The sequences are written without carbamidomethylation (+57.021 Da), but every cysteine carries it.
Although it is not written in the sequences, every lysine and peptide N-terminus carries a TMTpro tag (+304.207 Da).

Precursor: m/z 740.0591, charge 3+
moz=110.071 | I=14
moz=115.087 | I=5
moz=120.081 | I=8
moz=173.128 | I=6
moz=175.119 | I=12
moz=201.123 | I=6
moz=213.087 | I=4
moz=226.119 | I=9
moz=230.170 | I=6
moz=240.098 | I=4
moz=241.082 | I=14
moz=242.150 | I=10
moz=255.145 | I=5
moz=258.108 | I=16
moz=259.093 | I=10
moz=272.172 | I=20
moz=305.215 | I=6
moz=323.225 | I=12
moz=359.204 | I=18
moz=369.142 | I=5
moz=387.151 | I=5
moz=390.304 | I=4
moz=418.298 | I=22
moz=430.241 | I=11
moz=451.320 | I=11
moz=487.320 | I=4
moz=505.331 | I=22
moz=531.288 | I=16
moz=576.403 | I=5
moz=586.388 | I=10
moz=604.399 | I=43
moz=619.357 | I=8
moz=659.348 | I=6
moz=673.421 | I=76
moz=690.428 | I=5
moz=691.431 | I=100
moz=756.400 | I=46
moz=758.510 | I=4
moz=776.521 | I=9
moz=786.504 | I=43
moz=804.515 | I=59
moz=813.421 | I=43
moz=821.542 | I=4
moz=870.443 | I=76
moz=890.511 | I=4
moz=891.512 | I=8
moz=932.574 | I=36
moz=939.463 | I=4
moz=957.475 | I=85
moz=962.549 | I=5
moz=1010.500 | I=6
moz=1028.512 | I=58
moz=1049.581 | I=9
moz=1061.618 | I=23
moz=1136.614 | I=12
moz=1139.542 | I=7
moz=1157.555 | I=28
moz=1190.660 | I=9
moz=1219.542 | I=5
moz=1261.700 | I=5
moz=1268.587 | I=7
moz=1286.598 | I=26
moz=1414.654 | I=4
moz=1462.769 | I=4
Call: ISVSLQEEASGGPQTASPR, almost certain, 99%
Mods: only the fixed ones; Monoisotopic mass: 2217.1562 Da; Mass error: -0.3 ppm; Explained intensity: 89%; Bond coverage: 18 of 18; Species: Rattus norvegicus; Precursor neutral mass: 2217.155 Da
Peak assignments:
y1	175.119
y2	272.172
y3	359.204
y4	430.241
y5	531.288
y6	659.348
y7	756.400
y8	813.421
y9	870.443
y10	957.475
y11	1028.512
y12	1157.555
y13	1286.598
y14	1414.654
b1	418.298
b2	505.331
b3	604.399
b4	691.431
b5	804.515
b6	932.574
b7	1061.618
b8	1190.660
b9	1261.700
b12	1462.769
y2-NH3	255.145
y10-H2O	939.463
y11-H2O	1010.500
y12-H2O	1139.542
y13-H2O	1268.587
b2-H2O	487.320
b3-H2O	586.388
b4-H2O	673.421
b5-H2O	786.504
a1	390.304
a3	576.403
a5	776.521
int(SL-CO)	173.128
int(SL)	201.123
int(PQ)	226.119
int(QE-H2O)	240.098
int(EE-H2O)	241.082
int(LQ)	242.150
int(QE)	258.108
int(EE)	259.093
int(QEE-H2O)	369.142
int(QEE)	387.151
tag ion	305.215

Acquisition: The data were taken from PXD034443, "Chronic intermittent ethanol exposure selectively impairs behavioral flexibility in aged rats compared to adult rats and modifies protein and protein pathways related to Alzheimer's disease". Organism(s): Rattus norvegicus. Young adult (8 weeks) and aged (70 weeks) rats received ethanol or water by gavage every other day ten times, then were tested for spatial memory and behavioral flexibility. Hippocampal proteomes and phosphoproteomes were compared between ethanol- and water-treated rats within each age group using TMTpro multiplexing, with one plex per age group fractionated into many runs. Recorded for this sample: material: hippocampus; time: young adult (8 weeks old at start); tmt mix: ethanol gavage and water gavage rats; fraction: 22. Proteolysis: trypsin. Data were collected on Q Exactive HF.